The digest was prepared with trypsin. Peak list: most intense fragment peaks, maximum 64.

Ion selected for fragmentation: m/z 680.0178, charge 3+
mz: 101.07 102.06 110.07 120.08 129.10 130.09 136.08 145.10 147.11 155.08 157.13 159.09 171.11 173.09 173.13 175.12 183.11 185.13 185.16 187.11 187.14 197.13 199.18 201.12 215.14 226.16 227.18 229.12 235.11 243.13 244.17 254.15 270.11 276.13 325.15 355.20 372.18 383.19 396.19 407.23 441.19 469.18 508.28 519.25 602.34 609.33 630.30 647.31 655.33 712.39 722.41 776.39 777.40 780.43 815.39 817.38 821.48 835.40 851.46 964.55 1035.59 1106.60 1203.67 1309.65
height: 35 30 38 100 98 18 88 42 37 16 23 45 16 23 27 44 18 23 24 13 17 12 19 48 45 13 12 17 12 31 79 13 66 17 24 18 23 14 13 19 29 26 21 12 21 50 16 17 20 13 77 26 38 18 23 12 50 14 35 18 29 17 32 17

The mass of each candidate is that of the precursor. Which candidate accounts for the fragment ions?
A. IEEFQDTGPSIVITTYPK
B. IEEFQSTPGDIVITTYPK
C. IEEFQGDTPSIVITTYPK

Answer: B (IEEFQSTPGDIVITTYPK).

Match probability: 0.99
Ion assignments: 147.11 -> y1; 244.17 -> y2; 407.23 -> y3; 508.28 -> y4; 609.33 -> y5; 722.41 -> y6; 821.48 -> y7; 1106.60 -> y10; 1203.67 -> y11; 602.34 -> y11^2+; 243.13 -> b2; 372.18 -> b3; 519.25 -> b4; 647.31 -> b5; 835.40 -> b7; 129.10 -> y1-H2O; 130.09 -> y1-NH3; 226.16 -> y2-H2O; 817.38 -> b7-H2O; 215.14 -> a2; 155.08 -> PG internal; 201.12 -> DI-CO internal; 229.12 -> DI internal; 270.11 -> PGD internal; 276.13 -> FQ internal; 383.19 -> PGDI internal; 101.07 -> imm(Q); 102.06 -> imm(E); 120.08 -> imm(F); 136.08 -> imm(Y)